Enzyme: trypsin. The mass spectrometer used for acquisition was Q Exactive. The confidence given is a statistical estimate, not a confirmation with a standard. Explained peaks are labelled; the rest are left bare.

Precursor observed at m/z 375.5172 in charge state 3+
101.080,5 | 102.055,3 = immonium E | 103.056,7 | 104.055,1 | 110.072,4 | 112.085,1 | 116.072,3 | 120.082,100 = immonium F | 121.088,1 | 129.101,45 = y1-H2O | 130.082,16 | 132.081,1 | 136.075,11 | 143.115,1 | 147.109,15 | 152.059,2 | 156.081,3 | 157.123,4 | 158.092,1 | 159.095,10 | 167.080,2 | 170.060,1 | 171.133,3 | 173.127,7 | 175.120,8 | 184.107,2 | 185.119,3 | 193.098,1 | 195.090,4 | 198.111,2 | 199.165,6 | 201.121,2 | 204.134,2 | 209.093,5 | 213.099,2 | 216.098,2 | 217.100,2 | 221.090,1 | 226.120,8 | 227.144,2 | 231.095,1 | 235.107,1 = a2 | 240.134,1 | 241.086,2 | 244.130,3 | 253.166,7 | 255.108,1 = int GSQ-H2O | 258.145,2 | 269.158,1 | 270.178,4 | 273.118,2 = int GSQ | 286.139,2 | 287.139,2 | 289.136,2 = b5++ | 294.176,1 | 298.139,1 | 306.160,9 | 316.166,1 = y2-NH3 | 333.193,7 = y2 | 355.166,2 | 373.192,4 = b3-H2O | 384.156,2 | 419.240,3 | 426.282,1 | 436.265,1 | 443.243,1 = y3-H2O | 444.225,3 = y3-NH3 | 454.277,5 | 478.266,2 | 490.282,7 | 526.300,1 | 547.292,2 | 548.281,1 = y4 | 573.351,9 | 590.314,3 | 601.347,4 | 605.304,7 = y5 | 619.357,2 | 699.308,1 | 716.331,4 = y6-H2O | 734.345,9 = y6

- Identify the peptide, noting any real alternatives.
  1) FDKEGSQWK: 99%

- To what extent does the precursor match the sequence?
  Calc. m/z 375.5172, error 0.0 ppm.